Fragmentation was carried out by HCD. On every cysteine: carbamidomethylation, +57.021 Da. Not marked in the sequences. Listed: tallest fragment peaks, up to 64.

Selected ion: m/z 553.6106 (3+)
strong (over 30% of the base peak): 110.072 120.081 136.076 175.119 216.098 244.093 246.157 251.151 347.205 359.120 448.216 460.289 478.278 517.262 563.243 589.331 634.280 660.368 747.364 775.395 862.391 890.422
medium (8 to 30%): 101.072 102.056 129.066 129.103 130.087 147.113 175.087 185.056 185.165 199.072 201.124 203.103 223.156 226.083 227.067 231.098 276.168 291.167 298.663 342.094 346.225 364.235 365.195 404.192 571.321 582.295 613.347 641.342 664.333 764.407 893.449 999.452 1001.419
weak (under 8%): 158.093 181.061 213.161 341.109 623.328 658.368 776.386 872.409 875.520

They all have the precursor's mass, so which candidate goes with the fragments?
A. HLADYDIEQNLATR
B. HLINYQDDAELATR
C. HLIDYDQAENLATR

Candidate B: HLINYQDDAELATR. Match counts for b and y ions: 5 for A, 13 for B and 6 for C.

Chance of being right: 0.99
Peak identities:
| m/z | ion |
|---|---|
| 101.072 | imm(Q) |
| 102.056 | imm(E) |
| 110.072 | imm(H) |
| 136.076 | imm(Y) |
| 158.093 | y1-NH3 |
| 175.119 | y1 |
| 216.098 | int(QD-CO) |
| 223.156 | a2 |
| 244.093 | int(QD) |
| 251.151 | b2 |
| 276.168 | y2 |
| 346.225 | b3-H2O |
| 347.205 | y3 |
| 359.120 | int(QDD) |
| 364.235 | b3 |
| 460.289 | y4 |
| 478.278 | b4 |
| 571.321 | y5-H2O |
| 589.331 | y5 |
| 613.347 | a5 |
| 623.328 | b5-H2O |
| 641.342 | b5 |
| 660.368 | y6 |
| 775.395 | y7 |
| 872.409 | y8-H2O |
| 890.422 | y8 |
| 999.452 | b8 |